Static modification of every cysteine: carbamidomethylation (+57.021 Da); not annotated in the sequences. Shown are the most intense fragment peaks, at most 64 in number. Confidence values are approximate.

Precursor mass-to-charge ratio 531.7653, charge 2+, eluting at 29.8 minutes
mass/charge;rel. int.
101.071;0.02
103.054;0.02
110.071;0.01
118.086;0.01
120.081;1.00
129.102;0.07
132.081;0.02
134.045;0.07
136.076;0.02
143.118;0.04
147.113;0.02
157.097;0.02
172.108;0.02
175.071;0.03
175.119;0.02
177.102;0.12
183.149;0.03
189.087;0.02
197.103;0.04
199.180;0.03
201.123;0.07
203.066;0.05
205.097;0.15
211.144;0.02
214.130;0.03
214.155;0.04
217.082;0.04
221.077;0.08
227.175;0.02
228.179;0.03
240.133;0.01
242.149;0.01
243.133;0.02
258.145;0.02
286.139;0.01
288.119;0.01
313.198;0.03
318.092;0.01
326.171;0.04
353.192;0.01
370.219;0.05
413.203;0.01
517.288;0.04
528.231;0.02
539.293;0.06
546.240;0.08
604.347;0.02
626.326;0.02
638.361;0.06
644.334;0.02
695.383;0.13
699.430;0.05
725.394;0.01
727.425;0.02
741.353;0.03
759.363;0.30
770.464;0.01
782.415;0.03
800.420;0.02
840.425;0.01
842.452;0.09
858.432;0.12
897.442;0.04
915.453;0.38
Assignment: FGVGRPLDSD
Confidence: confident, 99%
PTMs: none; Monoisotopic mass: 1061.5142 Da; Precursor mass error: +1.8 ppm; Cleavages seen: 7 of 9; From protein: Titin (TTN, Q8WZ42); Location: 29059-29068; Species: Homo sapiens; Measured neutral mass: 1061.516 Da; Order taken from the database: G4-R5, P6-L7
Marked peaks:
F immonium	120.08
y9	915.45
y7	759.36
b2	205.10
a2	177.10
y8	858.43
b8	842.45
y5	546.24
y2	221.08
GV-CO internal	129.10
y1	134.05
GVGR internal	370.22
y2-H2O	203.07
a7	699.43
PLD internal	326.17
b5	517.29
y9-H2O	897.44
y7-H2O	741.35
VGR internal	313.20
GR internal	214.13
PL-CO internal	183.15
y5-H2O	528.23
PL internal	211.14
b7	727.43
GV internal	157.10
y8-H2O	840.43
PLDS internal	413.20
y3-H2O	318.09

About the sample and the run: This one is from Homo sapiens. The sample: clinical group: histologically normal; time: adult; material: heart; extract: basic reversed-phase peptide fractionation; method: basic reversed-phase fractionation, LTQ Orbitrap Velos; fraction: 03. The fragments were produced by HCD.